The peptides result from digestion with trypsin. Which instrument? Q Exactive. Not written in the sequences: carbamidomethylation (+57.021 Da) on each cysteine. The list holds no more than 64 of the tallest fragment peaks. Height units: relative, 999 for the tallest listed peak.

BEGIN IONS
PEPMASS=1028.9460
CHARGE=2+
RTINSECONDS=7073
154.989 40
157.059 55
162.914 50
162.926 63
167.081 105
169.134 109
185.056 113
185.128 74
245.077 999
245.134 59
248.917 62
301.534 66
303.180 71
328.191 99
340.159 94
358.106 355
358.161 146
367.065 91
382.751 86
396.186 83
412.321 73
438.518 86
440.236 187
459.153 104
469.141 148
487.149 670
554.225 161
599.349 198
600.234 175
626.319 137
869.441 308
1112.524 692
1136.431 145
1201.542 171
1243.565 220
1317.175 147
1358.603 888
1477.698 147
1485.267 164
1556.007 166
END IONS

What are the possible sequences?
[Gln->pyro-Glu]-QMDELVDMGGEATAWHQR
Reliability: 99%

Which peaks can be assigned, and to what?
245.077  DE internal
1358.603  y12
1112.524  y10
487.149  b4
358.106  b3
869.441  y7
1243.565  y11
440.236  y3
600.234  b5
469.141  b4-H2O
358.161  DEL internal
626.319  y4
459.153  a4
303.180  y2

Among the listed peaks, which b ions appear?
b3, b4 and b5.

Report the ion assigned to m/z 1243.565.
m/z 1243.565 = y11; the last 11 residues (MGGEATAWHQR), charge 1+.

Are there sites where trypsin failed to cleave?
The peptide contains none.

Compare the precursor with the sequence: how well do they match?
With a calculated m/z of 1028.9462, the error comes to -0.2 ppm.